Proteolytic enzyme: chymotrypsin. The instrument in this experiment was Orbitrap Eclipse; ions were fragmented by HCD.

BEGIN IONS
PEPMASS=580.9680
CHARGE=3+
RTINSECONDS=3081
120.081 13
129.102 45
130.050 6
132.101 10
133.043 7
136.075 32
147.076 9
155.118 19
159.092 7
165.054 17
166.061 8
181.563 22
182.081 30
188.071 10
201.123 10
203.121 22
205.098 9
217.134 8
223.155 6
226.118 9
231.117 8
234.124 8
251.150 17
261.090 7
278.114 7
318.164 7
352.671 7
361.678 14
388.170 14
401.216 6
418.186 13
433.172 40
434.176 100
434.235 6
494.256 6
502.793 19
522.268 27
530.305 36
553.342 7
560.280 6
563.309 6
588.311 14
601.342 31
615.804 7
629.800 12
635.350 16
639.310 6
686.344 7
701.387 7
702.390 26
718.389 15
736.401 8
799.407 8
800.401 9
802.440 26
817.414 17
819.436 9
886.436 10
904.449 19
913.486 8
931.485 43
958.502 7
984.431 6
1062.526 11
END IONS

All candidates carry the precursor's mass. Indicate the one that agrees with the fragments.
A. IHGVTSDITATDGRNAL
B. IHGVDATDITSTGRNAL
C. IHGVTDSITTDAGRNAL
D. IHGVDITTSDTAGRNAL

The answer is D.

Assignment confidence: 99%
Marked peaks:
y1+	132.101
y5+	530.305
y6+	601.342
y7+	702.390
y8+	817.414
y9+	904.449
b2+	251.150
b5+	522.268
b6+	635.350
b7+	736.401
y8-H2O+	799.407
y9-H2O+	886.436
b7-H2O+	718.389
b8-H2O+	819.436
a2+	223.155